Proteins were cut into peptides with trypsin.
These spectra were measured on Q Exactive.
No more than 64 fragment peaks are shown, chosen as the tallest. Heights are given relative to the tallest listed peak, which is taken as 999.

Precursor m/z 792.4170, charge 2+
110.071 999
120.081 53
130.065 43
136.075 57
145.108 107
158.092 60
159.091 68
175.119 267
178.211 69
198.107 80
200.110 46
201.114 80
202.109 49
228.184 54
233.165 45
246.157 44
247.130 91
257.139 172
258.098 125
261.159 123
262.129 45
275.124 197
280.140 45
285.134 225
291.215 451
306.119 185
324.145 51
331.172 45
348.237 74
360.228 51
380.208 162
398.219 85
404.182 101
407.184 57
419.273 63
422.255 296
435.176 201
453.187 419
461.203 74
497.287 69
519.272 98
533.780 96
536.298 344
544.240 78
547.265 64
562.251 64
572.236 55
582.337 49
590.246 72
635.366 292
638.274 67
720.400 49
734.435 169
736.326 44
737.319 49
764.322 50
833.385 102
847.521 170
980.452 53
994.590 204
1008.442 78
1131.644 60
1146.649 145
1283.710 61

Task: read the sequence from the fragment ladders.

The precursor appears at m/z 792.4170 with charge 2+; its neutral mass is 1582.819 Da.

y ladder, starting at 19.018 for water plus a proton, read from the C-terminus:
y1 291.215: +272.197 = K(+144.10)
y2 422.255: +131.040 = M
y3 536.298: +114.043 = N
y4 635.366: +99.068 = V
y5 734.435: +99.069 = V
y6 847.521: +113.086 = L/I
y7 994.590: +147.069 = F
y8 1131.644: +137.054 = H
Taking the last y ion from MH+ leaves 452.18 = a gap (residues unknown)

b ladder (N-terminus first), start = proton (1.007):
b 453.187: +452.180 = a gap (residues unknown)
b 590.246: +137.059 = H
b 737.319: +147.073 = F

These singly charged ions give only part of the sequence: <gap 452.180>HFLVVNMK[iTRAQ4plex]. I and L are not distinguished.

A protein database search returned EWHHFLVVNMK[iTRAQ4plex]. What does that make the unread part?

- EWH: calculated 452.181, observed 452.180
Whole peptide: calculated 1582.820 Da, measured 1582.819.

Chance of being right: 99%
Interpreted peaks:
110.071 H immonium
120.081 F immonium
145.108 cleaved tag
159.091 W immonium
233.165 int. FL-CO
247.130 int. HH-CO
257.139 int. HF-CO
261.159 int. FL
275.124 int. HH
285.134 int. HF
291.215 y1
324.145 int. WH
360.228 int. FLV
398.219 int. HFL
422.255 y2
435.176 b3-H2O
453.187 b3
461.203 int. WHH
497.287 int. HFLV
519.272 y3-NH3
536.298 y3
562.251 a4
572.236 b4-H2O
590.246 b4
635.366 y4
734.435 y5
737.319 b5
847.521 y6
994.590 y7
1131.644 y8